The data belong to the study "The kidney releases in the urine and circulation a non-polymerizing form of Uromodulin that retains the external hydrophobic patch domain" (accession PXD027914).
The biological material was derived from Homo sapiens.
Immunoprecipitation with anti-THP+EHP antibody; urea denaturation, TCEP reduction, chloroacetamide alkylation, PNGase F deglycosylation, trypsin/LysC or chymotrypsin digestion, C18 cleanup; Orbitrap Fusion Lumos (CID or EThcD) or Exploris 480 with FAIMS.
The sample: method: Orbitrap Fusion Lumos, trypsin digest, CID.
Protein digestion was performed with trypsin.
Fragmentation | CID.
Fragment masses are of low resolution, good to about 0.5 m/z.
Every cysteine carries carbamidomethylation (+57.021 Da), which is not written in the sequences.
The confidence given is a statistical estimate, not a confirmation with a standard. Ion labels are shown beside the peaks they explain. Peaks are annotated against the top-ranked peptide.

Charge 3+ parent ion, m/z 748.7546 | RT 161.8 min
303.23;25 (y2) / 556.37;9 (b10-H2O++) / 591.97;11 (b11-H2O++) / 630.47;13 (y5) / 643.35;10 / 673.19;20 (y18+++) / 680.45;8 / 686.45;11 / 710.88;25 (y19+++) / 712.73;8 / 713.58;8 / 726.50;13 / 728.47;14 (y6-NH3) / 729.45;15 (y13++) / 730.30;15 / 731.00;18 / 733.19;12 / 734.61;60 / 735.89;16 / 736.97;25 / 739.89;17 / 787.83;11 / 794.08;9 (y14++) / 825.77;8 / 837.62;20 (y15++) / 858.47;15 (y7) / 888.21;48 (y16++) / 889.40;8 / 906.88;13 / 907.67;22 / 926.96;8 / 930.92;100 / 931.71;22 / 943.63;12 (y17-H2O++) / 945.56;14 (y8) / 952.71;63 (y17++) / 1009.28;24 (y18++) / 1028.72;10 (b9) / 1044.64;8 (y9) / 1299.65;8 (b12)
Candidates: {"[+43.0058]-ALLETSEKITAVSLDVLDKR": "moderate"}
Measured neutral mass: 2243.242 Da